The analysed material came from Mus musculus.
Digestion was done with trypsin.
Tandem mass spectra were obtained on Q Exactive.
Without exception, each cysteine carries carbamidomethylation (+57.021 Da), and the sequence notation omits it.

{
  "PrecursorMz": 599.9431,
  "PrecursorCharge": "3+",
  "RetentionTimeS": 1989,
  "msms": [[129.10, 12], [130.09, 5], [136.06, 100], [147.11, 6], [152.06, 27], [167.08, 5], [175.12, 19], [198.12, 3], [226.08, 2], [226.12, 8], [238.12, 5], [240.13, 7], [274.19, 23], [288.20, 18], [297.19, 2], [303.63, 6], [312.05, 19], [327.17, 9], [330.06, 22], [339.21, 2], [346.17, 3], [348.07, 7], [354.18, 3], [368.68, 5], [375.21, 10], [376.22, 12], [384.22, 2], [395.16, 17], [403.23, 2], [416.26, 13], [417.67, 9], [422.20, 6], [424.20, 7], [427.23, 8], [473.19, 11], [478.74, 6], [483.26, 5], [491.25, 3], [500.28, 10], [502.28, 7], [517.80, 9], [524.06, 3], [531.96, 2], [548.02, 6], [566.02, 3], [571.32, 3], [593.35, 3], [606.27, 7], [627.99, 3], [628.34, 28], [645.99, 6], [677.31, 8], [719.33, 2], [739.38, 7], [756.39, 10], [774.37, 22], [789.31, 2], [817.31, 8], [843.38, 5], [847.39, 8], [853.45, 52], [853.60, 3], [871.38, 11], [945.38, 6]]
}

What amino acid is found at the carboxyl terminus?
Arginine [R].

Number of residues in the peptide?
15 residues.

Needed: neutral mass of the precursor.
1796.807 Da, obtained as 3 × (m/z − 1.00728).

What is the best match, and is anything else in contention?
RRS[Phospho]S[Phospho]GLQPQGAPEVR
ID confidence: firm, 99%
Also possible: none

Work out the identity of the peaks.
y1 at 175.12, internal GAP at 226.12, y2 at 274.19, b5-H3PO4++ at 303.63, internal QPQ at 354.18, y3 at 403.23, b7-H3PO4++ at 424.20, y8++ at 427.23, b7++ at 473.19, y4-NH3 at 483.26, y4 at 500.28, y5 at 571.32, y6 at 628.34, b6-H3PO4 at 719.33, y7-NH3 at 739.38, y7 at 756.39, a6 at 789.31, b6 at 817.31, b7-H3PO4 at 847.39, y8 at 853.45, b7 at 945.38

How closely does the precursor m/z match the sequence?
theoretical_mz=599.9434; error=-0.5 ppm.

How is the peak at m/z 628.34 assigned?
Identity of m/z 628.34: y6 - the last 6 residues (GAPEVR), charge 1+.